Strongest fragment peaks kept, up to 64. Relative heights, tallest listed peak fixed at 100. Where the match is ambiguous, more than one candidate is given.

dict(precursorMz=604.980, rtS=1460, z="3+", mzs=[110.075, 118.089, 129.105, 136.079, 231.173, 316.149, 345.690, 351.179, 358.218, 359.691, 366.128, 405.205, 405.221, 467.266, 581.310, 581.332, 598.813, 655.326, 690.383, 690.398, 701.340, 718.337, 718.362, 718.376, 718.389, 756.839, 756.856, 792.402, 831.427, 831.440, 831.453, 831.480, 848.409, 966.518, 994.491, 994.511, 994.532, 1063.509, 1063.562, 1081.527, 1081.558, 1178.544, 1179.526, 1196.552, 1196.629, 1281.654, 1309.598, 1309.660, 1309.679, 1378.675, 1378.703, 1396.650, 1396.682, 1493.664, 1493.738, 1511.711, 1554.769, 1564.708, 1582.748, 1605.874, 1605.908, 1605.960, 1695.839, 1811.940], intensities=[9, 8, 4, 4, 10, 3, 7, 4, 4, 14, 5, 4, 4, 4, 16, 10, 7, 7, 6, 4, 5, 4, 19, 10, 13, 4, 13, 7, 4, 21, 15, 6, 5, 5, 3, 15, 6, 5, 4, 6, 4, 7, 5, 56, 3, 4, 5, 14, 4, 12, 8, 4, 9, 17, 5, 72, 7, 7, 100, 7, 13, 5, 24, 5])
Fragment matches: 231.173 -> y2; 467.266 -> b4; 581.310 -> b5; 718.376 -> b6; 359.691 -> b6²⁺; 831.453 -> b7; 994.532 -> b8; 1081.558 -> b9; 1196.552 -> b10; 1309.660 -> b11; 655.326 -> b11²⁺; 1396.682 -> b12; 1511.711 -> b13; 1582.748 -> b14; 1695.839 -> b15; 848.409 -> b15²⁺; 792.402 -> y14-H2O²⁺; 351.179 -> b3-NH3; 701.340 -> b6-NH3; 1063.562 -> b9-H2O; 1178.544 -> b10-H2O; 1179.526 -> b10-NH3; 1378.675 -> b12-H2O; 1493.738 -> b13-H2O; 966.518 -> a8; 316.149 -> internal SDL; 366.128 -> internal YSD
Sequence: NPRVNHLYSDLSDALV (confident, 99%)
Theoretical neutral mass: 1811.9166 Da
Explained intensity: 61%
Bonds covered: 12 of 15
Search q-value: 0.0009
From protein: Plastin-2 (LCP1, P13796)
Protein positions: 410-425
Precursor neutral mass: 1811.918 Da
Residues the ladder does not order: N1-V4

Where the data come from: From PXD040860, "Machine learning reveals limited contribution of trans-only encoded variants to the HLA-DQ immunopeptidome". In terms of species, the sample is from Homo sapiens. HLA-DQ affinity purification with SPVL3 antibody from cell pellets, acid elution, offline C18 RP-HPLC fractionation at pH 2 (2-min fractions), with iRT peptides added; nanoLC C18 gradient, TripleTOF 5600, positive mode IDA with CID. Conditions of this sample: run type: fraction series; strain: IHW09084; material: HLA-homozygous B lymphoblastoid cells; medium: RPMI with 15% fetal bovine serum and sodium pyruvate; extract: HLA-DQ-bound peptides (SPVL3 antibody affinity eluate); fraction: RP-HPLC fraction 23. No protease digestion was performed before the peptides were measured. Instrument for these spectra: TripleTOF 5600.